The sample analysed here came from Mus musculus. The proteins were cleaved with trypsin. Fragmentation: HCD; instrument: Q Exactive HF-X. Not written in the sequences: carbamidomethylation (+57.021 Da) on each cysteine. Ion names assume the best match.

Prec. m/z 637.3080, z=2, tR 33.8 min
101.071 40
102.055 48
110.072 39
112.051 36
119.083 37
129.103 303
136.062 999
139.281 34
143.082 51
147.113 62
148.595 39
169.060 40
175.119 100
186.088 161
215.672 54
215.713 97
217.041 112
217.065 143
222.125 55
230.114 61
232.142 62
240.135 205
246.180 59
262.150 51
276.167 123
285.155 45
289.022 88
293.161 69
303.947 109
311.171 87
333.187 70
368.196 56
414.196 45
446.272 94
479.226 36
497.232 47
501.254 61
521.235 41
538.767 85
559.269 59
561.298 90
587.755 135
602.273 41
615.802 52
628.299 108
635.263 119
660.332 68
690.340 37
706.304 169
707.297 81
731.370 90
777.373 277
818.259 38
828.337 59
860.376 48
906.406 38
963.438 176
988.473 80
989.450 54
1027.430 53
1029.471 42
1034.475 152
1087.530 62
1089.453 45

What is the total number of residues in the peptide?
12 amino acid residues.

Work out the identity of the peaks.
175.119 y1
262.150 y2
333.187 y3
446.272 y4
561.298 y5
690.340 y6
777.373 y7
963.438 y9
1034.475 y10
240.135 b2
311.171 b3
368.196 b4
497.232 b5
828.337 b8
222.125 b2-H2O
293.161 b3-H2O
479.226 b5-H2O
628.299 prec-H2O 2+
101.071 imm(Q)
102.055 imm(E)

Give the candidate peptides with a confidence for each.
[Gln->pyro-Glu]-QKAGESEDLASR 99%

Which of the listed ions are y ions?
y1, y2, y3, y4, y5, y6, y7, y9 and y10.

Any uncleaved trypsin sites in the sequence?
No cut occurred after K2, so the count is 1.

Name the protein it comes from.
Golgin subfamily A member 2 (Golga2, Q921M4), residues 246 to 257.